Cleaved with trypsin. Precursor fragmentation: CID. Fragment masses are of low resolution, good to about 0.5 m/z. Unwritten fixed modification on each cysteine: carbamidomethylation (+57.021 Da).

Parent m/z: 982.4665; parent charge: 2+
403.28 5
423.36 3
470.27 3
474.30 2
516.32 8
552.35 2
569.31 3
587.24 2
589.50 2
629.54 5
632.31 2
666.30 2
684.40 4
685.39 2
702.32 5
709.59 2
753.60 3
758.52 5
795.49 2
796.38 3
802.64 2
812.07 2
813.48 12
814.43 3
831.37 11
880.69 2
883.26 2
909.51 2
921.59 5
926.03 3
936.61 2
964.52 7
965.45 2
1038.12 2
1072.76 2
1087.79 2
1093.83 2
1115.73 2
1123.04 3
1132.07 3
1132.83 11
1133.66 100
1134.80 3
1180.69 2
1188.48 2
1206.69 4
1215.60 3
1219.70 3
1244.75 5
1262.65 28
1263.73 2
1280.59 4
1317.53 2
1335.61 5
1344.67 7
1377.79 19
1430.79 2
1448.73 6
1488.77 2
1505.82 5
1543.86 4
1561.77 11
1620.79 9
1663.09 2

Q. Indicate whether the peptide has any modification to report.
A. Yes. Modification list: a heavy SILAC label on K16.

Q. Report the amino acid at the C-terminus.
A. That is lysine (K).

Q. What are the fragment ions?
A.
403.28  y3 +TFK(+8)
516.32  y4 +I
629.54  y5 +L
758.52  y6 +E
921.59  y7 +Y
1133.66  y9 +PD
1262.65  y10 +E
1377.79  y11 +D
1505.82  y12 +Q
753.60  y12 2+
1620.79  y13 +D
926.03  y15 2+ +TE
587.24  b5
702.32  b6 +D
831.37  b7 +E
1206.69  b10 +PDY
1335.61  b11 +E
1448.73  b12 +L
1561.77  b13 +I
1115.73  y9-H2O
1244.75  y10-H2O
1488.77  y12-NH3
569.31  b5-H2O
684.40  b6-H2O
813.48  b7-H2O
1188.48  b10-H2O
1317.53  b11-H2O
1543.86  b13-H2O
1134.80  y9 M+1
1263.73  y10 M+1

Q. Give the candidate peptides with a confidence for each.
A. LTEDQDEPDYELITFK(+8) (0.99)

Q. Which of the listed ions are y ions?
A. y3, y4, y5, y6, y7, y9, y10, y11, y12, y13 and y15.

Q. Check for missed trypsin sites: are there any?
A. No missed sites.